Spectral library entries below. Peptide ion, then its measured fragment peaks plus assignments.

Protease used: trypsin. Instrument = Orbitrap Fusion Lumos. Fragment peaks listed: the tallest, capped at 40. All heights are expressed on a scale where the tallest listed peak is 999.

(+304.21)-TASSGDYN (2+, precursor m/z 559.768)
136.076 569 immonium Y
226.822 574
243.435 55
251.103 101
276.216 47
278.157 46
279.098 86 y(2)-NH3
296.124 117 y(2)
305.214 81 tag ion
320.213 47
360.305 46
362.235 48
388.252 62
406.262 178 b(1)
431.295 58
477.299 240 b(2)
499.039 45
527.330 123
527.832 470
542.720 45
546.320 105 b(3)-H2O
549.337 46
552.319 62
564.331 206 b(3)
633.352 51 b(4)-H2O
651.365 98 b(4)
666.413 68
708.386 85 b(5)
745.489 63
745.565 51
823.412 999 b(6)
872.399 47
892.529 62
893.522 136
896.526 103
897.533 193
957.523 60
958.501 63
Conf.: 99%